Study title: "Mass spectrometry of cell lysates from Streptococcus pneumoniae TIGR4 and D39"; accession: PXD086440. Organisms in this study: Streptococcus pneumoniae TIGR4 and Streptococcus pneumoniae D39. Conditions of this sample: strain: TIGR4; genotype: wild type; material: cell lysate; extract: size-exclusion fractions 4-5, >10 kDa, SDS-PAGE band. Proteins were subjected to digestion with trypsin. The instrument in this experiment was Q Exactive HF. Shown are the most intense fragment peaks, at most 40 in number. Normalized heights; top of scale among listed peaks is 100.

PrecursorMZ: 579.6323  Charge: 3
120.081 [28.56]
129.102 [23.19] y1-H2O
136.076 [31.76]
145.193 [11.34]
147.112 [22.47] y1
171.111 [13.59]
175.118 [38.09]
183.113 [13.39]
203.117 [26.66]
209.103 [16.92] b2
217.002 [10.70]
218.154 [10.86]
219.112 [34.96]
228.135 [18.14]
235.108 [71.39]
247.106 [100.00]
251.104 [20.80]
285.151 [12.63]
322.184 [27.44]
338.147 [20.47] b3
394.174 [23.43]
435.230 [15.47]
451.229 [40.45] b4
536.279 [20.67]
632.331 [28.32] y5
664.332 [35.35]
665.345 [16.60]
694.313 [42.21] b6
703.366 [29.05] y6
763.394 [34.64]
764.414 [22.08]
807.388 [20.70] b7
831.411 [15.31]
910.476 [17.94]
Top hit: AHELENLNLAEQEVK
Conf.: secure, 99%
Mods: none
Molecular formula: C74H121N21O27
Monoisotopic mass: 1735.8741 Da
Bond coverage: 8 of 14
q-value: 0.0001
Protein: Chromosome partition protein Smc (smc, A0A0H2UQ93)
Observed mass: 1735.875 Da